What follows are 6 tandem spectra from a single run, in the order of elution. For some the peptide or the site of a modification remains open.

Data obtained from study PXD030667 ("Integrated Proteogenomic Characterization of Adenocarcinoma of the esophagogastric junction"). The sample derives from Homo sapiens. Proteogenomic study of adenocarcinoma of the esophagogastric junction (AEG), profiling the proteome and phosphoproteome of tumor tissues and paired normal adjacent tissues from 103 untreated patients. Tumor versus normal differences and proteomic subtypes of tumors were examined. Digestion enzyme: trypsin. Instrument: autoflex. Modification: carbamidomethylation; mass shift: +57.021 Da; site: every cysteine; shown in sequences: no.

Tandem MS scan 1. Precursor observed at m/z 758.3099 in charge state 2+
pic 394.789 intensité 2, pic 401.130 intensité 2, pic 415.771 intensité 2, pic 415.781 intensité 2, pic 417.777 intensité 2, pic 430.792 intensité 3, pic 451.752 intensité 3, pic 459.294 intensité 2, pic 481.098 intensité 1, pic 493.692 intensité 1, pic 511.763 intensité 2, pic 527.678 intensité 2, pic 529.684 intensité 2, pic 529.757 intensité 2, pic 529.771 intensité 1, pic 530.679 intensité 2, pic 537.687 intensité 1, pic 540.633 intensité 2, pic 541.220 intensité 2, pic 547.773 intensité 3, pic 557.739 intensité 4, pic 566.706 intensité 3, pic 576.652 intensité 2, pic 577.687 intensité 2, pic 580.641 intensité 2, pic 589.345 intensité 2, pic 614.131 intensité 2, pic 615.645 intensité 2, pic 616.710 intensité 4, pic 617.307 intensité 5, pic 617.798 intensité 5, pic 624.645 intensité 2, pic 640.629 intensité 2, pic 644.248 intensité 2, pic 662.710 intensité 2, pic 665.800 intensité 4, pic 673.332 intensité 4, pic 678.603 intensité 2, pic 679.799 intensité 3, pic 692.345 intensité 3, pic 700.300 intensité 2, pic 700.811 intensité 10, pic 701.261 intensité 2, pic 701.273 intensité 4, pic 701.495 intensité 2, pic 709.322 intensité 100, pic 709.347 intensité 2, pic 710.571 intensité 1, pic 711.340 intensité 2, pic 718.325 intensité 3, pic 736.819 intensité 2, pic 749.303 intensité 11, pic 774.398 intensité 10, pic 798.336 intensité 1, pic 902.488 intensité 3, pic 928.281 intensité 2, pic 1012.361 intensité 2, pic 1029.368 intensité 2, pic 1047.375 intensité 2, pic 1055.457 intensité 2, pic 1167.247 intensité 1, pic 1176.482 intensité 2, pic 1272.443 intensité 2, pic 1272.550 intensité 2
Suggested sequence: S(ph)DSEDKGEESKPK
Confidence: fairly confident
Alternative assignments: SDS(ph)EDKGEESKPK (doubtful)
The fragments leave the site open.
Labelled peaks (first sequence):
- parent-H3PO4 2+, 709.322
- parent-H2O 2+, 749.303
- y7, 774.398
- y11 2+, 617.307
- y12-H2O 2+, 665.800
- b7-H3PO4, 701.273
- y8, 902.488
- y8 2+, 451.752
- b6-H3PO4, 644.248
- b8, 928.281
- b4-H3PO4, 401.130
- b11, 1272.443
- y4, 459.294
- b5, 614.131
- b4-H2O, 481.098

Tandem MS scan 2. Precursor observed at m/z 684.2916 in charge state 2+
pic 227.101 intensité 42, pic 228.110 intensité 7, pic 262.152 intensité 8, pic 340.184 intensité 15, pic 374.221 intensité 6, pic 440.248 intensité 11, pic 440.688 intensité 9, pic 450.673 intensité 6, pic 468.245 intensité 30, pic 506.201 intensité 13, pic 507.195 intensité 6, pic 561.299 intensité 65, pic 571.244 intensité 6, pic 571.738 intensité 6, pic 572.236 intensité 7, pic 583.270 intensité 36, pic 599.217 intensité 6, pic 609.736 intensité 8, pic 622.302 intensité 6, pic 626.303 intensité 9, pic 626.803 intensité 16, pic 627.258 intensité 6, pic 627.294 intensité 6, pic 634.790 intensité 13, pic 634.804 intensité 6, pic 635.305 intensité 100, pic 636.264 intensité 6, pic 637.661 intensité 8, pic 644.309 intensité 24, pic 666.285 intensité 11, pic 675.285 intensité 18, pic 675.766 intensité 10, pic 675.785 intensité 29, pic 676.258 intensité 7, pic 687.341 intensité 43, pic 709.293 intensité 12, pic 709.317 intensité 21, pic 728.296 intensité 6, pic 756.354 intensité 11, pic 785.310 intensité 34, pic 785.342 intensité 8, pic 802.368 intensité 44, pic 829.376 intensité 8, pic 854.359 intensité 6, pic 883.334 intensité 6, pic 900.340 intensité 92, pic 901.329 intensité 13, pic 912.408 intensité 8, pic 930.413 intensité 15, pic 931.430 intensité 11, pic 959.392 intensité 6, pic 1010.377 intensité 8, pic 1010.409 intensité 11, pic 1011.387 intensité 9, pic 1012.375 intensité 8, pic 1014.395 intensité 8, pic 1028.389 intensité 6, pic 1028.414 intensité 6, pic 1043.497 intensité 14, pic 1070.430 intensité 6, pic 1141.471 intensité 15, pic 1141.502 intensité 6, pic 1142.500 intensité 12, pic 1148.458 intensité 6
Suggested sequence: PEIQDGS(ph)PTTSR
Confidence: confident
Labelled peaks:
- parent-H3PO4 2+, 635.305
- y8, 900.340
- y5, 561.299
- y8-H3PO4, 802.368
- y7-H3PO4, 687.341
- b2, 227.101
- b5, 583.270
- y7, 785.310
- b4, 468.245
- parent-NH3 2+, 675.785
- b7-H3PO4, 709.317
- parent-H2O 2+, 675.285
- y9-H3PO4, 930.413
- b3, 340.184
- y10-H3PO4, 1043.497
- y9-NH3 2+, 506.201
- y9-H2O, 1010.409
- a4, 440.248
- y9-NH3, 1011.387
- y2, 262.152
- y6, 728.296
- y10, 1141.502
- y11-NH3 2+, 627.258
- y8 2+, 450.673
- y9, 1028.414
- y10 2+, 571.244
- y8-NH3, 883.334

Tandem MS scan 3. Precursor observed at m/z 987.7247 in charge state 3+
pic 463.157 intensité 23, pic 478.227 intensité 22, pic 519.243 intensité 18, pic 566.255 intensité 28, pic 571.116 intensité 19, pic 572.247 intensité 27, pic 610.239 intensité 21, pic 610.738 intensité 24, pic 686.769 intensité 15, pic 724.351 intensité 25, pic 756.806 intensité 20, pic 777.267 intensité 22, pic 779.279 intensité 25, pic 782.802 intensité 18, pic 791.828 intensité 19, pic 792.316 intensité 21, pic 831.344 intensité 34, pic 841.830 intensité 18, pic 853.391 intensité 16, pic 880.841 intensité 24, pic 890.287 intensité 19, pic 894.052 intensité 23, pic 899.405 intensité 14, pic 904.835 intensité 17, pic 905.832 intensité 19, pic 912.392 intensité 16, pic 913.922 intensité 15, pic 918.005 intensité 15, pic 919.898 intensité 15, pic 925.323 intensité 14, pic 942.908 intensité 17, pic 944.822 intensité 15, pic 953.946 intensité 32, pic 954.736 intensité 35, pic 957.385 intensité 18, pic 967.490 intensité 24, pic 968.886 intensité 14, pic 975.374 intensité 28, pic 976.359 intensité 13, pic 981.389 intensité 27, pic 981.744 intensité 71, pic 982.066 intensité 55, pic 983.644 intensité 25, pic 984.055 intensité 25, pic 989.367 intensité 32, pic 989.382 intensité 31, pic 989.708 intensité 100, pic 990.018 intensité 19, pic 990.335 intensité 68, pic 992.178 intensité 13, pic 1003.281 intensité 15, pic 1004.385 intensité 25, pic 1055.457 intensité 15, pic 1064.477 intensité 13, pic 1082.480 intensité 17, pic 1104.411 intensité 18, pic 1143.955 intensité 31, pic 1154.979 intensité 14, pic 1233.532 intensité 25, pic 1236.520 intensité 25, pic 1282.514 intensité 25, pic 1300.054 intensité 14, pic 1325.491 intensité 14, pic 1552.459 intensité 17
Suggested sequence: SPEGPREEEAAGGEEESPDSS(ph)PHGEASR selected as M+1
Confidence: doubtful
Alternative assignments: SPEGPREEEAAGGEEESPDS(ph)SPHGEASR selected as M+1 (doubtful)
The fragments leave the site open.
Labelled peaks (first sequence):
- parent-H3PO4 3+, 954.736
- b22-H2O 2+, 1143.955
- y9-H2O, 989.382
- y19 2+, 975.374
- parent-H2O 3+, 981.389
- y11 2+ isotope, 610.738
- y11 2+, 610.239
- y14 2+, 782.802
- y5, 519.243
- b21 2+, 1104.411
- b10, 1082.480
- b18 2+, 919.898
- b19-NH3 2+, 968.886
- b10-H2O, 1064.477

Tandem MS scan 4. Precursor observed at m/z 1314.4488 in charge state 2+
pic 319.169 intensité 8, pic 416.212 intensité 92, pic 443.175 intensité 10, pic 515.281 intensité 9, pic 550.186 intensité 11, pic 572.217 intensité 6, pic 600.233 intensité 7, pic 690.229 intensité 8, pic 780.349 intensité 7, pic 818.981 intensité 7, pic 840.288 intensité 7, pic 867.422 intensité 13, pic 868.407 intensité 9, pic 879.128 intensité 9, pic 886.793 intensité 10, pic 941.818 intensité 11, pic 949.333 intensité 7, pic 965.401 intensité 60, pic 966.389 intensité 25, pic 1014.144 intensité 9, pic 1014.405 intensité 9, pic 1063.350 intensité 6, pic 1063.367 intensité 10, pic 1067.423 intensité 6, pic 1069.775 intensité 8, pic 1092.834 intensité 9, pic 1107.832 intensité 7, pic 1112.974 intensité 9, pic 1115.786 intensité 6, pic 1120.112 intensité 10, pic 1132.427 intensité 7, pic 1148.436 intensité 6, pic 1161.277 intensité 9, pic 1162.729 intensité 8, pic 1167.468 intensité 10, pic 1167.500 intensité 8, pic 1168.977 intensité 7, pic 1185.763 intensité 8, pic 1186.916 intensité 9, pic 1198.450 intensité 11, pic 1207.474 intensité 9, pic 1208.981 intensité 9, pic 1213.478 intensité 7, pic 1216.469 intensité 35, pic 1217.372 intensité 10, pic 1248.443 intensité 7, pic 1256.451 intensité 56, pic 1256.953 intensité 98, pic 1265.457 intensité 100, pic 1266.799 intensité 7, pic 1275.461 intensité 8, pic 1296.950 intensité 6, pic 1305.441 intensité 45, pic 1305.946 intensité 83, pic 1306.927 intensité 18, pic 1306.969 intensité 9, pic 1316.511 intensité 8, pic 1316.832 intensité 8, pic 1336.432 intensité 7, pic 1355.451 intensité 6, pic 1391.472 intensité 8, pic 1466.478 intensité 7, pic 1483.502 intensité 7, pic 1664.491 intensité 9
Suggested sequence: EEDEPEERS(ph)GDET(ph)PGS(ph)EVPGDK
Confidence: leaning
Labelled peaks:
- parent-H3PO4 2+, 1265.457
- y4, 416.212
- parent-NH3 2+, 1305.946
- y9, 965.401
- parent-H2O 2+, 1305.441
- y9-H3PO4, 867.422
- y16-NH3 2+, 941.818
- y18 2+, 1063.367
- b8, 1014.405
- y5, 515.281
- y11, 1275.461
- b7-H2O, 840.288
- b11-NH3, 1336.432

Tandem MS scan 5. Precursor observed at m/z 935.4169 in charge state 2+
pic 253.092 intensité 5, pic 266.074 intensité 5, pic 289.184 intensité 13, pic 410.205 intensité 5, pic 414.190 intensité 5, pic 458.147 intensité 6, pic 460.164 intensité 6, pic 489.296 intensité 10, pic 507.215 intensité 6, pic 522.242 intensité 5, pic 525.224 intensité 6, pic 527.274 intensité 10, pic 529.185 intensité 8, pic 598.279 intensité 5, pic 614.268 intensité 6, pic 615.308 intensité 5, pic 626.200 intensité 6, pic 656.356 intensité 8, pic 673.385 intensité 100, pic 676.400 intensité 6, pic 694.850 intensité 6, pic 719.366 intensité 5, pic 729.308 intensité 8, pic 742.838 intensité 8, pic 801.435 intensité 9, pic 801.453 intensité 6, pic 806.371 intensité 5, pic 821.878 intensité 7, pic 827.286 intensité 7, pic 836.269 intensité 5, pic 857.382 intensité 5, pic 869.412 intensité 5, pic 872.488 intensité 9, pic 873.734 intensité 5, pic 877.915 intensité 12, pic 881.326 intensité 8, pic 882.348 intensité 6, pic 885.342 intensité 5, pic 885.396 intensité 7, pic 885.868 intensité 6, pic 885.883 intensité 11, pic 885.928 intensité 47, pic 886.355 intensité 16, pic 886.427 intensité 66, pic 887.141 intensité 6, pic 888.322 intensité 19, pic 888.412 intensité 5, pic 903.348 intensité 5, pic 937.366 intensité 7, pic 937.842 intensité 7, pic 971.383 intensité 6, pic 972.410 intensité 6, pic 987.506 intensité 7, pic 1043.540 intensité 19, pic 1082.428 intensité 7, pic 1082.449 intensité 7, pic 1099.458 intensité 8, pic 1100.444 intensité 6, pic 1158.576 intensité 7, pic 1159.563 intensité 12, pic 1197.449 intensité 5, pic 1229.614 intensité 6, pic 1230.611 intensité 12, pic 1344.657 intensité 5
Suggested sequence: LS(ph)SSADAN(deam)GNAQPSSLAAK
Confidence: fairly confident
Labelled peaks:
- y7, 673.385
- parent-H3PO4 2+, 886.427
- y11, 1043.540
- y3, 289.184
- y5, 489.296
- y9, 872.488
- y16-H2O 2+, 742.838
- b8-H3PO4, 729.308
- b12-H3PO4, 1099.458
- y7-NH3, 656.356
- b8, 827.286
- y12, 1158.576
- y8, 801.453
- y13, 1229.614
- b7-H3PO4, 614.268
- y14, 1344.657
- y13 2+, 615.308
- b12, 1197.449
- a2, 253.092

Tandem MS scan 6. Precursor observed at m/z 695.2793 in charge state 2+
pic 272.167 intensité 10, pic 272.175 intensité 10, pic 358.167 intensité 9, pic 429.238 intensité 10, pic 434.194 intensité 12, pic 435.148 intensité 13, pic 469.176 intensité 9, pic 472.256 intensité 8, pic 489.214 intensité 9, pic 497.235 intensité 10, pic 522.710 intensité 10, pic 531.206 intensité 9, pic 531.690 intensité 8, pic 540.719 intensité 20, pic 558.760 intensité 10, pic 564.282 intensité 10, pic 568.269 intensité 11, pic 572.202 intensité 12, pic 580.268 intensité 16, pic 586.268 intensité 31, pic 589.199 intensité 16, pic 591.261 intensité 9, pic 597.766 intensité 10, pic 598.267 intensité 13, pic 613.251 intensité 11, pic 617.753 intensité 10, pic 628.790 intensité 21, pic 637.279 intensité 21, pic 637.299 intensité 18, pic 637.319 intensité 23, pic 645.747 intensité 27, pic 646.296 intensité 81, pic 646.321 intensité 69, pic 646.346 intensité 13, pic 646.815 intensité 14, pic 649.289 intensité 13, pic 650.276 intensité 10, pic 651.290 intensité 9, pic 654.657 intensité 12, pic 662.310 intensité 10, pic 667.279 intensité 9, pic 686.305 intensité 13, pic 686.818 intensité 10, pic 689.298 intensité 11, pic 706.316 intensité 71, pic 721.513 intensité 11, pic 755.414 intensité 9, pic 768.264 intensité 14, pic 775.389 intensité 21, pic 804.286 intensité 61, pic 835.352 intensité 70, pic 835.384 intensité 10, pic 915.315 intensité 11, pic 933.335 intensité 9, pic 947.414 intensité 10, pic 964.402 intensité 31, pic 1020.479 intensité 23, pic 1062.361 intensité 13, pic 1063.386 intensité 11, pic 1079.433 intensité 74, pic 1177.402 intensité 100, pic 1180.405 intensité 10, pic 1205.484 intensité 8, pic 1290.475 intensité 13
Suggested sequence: VLDEEGS(ph)EREF
Confidence: confident
Labelled peaks:
- y9, 1177.402
- parent-H3PO4 2+, 646.296
- y9-H3PO4, 1079.433
- y6-H3PO4, 706.316
- y7-H3PO4, 835.352
- y6, 804.286
- b5, 586.268
- y8-H3PO4, 964.402
- y10 2+, 645.747
- y4, 580.268
- y9 2+, 589.199
- y10, 1290.475
- y5-H3PO4, 649.289
- y8, 1062.361
- y3-NH3, 434.194
- y7-H2O, 915.315
- b5-H2O, 568.269
- y7, 933.335
- y8 2+, 531.690